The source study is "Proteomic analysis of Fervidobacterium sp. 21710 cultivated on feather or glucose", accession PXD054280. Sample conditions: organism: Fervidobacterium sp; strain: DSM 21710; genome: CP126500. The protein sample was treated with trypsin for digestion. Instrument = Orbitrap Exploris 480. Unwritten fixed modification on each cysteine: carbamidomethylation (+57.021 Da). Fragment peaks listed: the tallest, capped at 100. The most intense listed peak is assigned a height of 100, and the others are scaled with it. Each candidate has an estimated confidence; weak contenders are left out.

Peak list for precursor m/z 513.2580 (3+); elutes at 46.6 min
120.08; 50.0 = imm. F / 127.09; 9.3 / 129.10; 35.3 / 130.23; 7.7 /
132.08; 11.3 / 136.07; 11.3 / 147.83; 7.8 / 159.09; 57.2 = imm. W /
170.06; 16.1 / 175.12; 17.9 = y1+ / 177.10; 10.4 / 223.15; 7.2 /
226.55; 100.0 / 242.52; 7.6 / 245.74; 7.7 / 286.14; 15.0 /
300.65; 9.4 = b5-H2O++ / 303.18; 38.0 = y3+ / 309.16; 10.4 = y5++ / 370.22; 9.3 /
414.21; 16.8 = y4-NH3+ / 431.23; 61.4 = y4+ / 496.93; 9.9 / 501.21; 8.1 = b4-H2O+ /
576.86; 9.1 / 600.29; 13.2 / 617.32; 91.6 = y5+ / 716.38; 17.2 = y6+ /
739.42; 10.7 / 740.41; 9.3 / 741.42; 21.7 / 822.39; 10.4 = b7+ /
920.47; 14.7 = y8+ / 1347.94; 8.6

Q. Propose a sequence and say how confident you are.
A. {"EKNM[Oxidation]VGFVWQGAR": 0.99}

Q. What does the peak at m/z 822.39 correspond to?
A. m/z 822.39: b7+, the first 7 residues (EKNMVGF), charge 1+.